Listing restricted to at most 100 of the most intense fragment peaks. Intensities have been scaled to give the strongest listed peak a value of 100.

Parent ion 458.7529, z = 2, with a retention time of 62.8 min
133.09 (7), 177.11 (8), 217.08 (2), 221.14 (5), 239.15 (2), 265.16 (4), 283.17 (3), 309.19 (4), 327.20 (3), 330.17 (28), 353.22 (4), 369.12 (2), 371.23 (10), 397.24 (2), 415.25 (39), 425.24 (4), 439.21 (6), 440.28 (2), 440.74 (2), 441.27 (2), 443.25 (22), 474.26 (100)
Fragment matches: 474.26 [y5]; 217.08 [b2]; 330.17 [b3]; 443.25 [b4]; 425.24 [b4-H2O]; 415.25 [a4]
Ranked matches:
  SELIPGTTV	probable
Modified residues: none
Calculated monoisotopic mass: 915.4913 Da
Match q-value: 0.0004
From protein: Integrin beta-3 (ITGB3, P05106)
Species: Homo sapiens
Observed mass: 915.491 Da
Order not shown by the fragments: S1-E2, P5-V9

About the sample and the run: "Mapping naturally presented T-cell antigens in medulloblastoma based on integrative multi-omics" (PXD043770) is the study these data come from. organism=Homo sapiens. Experimental condition: material: brain tumor tissue; clinical group: medulloblastoma; extract: HLA class I immunoprecipitation (W6/32). No protease step here; the peptides were measured undigested. Recorded with CID fragmentation (instrument: Orbitrap Fusion Lumos).